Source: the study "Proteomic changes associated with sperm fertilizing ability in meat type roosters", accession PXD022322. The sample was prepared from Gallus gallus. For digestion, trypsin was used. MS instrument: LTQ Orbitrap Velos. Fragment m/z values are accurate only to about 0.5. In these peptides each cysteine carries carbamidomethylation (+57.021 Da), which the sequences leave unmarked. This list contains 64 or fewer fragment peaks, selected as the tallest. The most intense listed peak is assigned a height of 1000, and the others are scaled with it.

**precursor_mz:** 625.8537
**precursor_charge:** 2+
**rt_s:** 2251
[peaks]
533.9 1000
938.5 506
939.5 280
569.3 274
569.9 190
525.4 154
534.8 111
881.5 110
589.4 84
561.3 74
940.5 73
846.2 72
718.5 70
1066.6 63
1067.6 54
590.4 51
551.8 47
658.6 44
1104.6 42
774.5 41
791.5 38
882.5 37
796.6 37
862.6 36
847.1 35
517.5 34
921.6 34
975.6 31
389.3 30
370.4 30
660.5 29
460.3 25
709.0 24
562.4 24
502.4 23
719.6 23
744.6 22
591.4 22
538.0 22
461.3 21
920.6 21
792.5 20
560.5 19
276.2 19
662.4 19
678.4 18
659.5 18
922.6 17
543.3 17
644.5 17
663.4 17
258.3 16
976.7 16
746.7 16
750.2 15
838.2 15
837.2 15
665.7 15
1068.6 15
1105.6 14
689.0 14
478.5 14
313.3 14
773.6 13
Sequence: IAKGYESLLEK
Conf.: 99%
Formula: C57H95N13O18
Calculated mass: 1249.6918 Da
Error: +0.8 ppm
Explained intensity: 65%
Backbone bonds with an ion: 10 of 10
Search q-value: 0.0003
Source protein: Albumin (ALB, P19121)
Organism: Gallus gallus
Explained peaks: y9^2 = 533.9, y8 = 938.5, y8 iso1 = 939.5, y10^2 = 569.3, y7 = 881.5, y5 = 589.4, y6 = 718.5, y9 = 1066.6, y9 iso1 = 1067.6, b10 = 1104.6, y7 iso1 = 882.5, b8 = 862.6, b9 = 975.6, y3 = 389.3, b4 = 370.4, y4 = 502.4, y6 iso1 = 719.6, y8-18 = 920.6, y2 = 276.2, b6 = 662.4, b9 iso1 = 976.7, b10 iso1 = 1105.6